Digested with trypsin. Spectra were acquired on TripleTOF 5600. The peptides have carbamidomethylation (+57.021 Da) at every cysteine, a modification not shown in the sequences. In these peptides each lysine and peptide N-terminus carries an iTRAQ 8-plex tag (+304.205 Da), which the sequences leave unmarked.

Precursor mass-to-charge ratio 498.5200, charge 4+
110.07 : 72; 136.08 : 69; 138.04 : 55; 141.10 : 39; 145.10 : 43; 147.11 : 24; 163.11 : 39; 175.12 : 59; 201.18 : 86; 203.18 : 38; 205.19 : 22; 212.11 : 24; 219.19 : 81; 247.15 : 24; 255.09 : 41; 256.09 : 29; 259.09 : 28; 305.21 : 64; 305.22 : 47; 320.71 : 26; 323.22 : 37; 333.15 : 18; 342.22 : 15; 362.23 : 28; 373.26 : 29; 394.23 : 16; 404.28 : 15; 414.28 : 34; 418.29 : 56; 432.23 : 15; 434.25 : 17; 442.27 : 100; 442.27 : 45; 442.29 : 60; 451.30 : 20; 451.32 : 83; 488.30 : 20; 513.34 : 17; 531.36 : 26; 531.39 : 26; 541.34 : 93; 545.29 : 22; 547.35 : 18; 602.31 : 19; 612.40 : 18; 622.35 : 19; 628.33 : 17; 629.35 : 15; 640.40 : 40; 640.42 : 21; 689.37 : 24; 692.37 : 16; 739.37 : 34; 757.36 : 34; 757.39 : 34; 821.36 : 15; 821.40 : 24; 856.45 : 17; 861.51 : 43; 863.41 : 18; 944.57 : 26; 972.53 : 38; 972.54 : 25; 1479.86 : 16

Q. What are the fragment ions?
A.
110.07: immonium H
175.12: y1
320.71: b3²⁺
333.15: int(FGQ)
373.26: y3
414.28: a1
442.27: b1
513.34: a2
541.34: b2
612.40: a3
640.40: b3
821.40: y7
856.45: y8-CH4SO
972.54: b6

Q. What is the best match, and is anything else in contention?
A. HVVFGQVVEGM(ox)DVVR (fairly high)

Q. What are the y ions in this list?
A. y1, y3 and y7.